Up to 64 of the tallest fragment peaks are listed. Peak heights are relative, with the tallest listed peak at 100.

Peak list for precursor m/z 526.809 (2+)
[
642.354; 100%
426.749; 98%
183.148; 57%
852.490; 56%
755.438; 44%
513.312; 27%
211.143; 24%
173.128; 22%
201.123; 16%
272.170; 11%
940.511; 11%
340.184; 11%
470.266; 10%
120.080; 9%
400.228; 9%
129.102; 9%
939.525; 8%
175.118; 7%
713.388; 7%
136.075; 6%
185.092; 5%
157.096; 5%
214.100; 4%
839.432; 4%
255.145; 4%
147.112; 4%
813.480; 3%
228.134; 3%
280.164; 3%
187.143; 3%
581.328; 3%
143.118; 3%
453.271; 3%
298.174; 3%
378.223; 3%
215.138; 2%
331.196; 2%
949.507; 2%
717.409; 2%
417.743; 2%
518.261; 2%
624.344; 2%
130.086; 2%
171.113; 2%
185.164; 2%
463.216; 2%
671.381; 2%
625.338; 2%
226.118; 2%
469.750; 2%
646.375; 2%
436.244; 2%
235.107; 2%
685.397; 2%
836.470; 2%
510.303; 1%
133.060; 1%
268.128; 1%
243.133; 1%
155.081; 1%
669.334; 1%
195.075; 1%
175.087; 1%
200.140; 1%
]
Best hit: ISPIELQPR (prob. 0.99)
Formula: C47H81N13O14 | Theoretical neutral mass: 1051.6026 Da | Cleavages seen: 8 of 8 | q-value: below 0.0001 | Organism: Caenorhabditis elegans | Observed mass: 1051.603 Da | Order not shown by the fragments: none
Identified fragments: 157.096 internal SP-CO, 173.128 a2, 175.118 y1, 183.148 internal PI-CO, 185.092 internal SP, 201.123 b2, 211.143 internal PI, 215.138 internal IE-CO, 226.118 internal QP, 243.133 internal IE, 255.145 y2-NH3, 272.170 y2, 280.164 b3-H2O, 298.174 b3, 340.184 internal PIE, 378.223 y6^2, 400.228 y3, 417.743 y7-H2O^2, 426.749 y7^2, 453.271 internal PIEL, 470.266 y8^2, 513.312 y4, 581.328 internal PIELQ, 624.344 y5-H2O, 642.354 y5, 755.438 y6, 852.490 y7, 939.525 y8

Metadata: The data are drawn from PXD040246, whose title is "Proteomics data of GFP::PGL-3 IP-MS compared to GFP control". In terms of species, the sample is from Caenorhabditis elegans. Experimental condition: material: embryos; treatment: heat stress (26 °C); extract: GFP-Trap immunoprecipitation. Cleavage enzyme: trypsin. Instrument = Orbitrap Exploris 480; fragmentation = HCD.